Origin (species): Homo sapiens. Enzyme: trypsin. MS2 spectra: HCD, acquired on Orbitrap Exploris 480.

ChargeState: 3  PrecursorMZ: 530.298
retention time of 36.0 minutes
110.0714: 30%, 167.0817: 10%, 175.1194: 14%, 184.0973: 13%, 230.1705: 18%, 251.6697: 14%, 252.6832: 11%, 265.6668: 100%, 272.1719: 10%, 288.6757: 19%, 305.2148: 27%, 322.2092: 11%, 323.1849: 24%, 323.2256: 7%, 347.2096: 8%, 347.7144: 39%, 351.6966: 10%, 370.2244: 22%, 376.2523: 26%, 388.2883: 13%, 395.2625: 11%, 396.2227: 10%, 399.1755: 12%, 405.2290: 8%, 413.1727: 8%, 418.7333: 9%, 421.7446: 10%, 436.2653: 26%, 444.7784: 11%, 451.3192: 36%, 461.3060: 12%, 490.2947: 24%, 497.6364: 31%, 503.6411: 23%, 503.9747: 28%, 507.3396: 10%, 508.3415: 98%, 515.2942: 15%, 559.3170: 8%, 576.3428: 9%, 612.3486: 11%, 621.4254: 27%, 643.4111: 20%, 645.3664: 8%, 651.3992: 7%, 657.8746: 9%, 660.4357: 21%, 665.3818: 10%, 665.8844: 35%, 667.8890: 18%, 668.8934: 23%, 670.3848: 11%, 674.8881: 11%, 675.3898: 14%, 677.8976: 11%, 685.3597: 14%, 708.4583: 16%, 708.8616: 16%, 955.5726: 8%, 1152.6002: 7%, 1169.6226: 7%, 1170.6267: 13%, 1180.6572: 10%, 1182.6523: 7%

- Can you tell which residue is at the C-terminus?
  Lysine, i.e. K.

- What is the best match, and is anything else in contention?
  (tmtpro)-RDS(ph)GPAIGK(tmtpro), probability 99%

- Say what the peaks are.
  m/z 288.6757: b2 2+
m/z 305.2148: intact tag
m/z 323.1849: b3-H3PO4 2+
m/z 351.6966: b4-H3PO4 2+
m/z 395.2625: y5 2+
m/z 451.3192: y1
m/z 497.6364: parent-H3PO4 3+
m/z 508.3415: y2
m/z 559.3170: b2-NH3
m/z 576.3428: b2
m/z 621.4254: y3
m/z 645.3664: b3-H3PO4

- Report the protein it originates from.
  Zinc finger protein with KRAB and SCAN domains 1 (ZKSCAN1, P17029), residues 328 to 336.

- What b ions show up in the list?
  b2.